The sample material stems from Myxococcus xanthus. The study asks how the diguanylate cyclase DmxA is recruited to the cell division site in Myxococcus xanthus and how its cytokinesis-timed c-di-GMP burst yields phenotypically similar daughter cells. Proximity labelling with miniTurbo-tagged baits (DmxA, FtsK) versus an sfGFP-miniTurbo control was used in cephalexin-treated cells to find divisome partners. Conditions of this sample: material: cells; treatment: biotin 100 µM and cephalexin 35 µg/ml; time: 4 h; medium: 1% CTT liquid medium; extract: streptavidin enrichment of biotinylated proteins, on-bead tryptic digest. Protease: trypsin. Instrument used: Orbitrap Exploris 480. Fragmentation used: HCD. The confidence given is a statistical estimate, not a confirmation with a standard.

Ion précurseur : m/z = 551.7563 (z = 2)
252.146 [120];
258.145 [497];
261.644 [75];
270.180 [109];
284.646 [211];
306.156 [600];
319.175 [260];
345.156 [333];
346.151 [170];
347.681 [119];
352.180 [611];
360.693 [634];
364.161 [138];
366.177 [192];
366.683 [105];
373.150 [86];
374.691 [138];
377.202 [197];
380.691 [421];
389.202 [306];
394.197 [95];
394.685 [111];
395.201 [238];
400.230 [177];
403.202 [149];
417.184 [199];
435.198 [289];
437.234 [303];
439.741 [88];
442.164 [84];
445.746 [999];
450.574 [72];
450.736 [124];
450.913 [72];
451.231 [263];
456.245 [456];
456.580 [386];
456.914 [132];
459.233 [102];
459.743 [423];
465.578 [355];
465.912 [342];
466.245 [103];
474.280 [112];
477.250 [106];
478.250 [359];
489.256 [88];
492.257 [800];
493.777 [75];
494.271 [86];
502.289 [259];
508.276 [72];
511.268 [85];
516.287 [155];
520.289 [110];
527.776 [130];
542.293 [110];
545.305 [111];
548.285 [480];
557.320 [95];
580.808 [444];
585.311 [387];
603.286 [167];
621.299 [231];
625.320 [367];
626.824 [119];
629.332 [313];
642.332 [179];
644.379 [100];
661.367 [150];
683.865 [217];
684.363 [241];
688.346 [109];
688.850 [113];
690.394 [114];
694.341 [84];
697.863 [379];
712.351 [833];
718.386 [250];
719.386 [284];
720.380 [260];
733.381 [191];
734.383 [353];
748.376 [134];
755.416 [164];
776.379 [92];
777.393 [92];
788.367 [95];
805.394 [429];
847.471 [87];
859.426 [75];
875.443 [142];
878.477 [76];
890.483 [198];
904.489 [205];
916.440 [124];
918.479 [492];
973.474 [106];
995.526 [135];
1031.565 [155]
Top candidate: EGGFSFTTEK (0.90)
Chemical formula: C49H71N11O18 | Calculated mass: 1101.4979 Da | Precursor mass error: +0.2 ppm | Bonds covered: 6 of 9 | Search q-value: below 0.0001 | Observed mass: 1101.498 Da
Matched peaks:
258.15 → y2-H2O+
373.15 → b4-H2O+
377.20 → y3+
478.25 → y4+
625.32 → y5+
694.34 → y6-H2O+
712.35 → y6+
859.43 → y7+
916.44 → y8+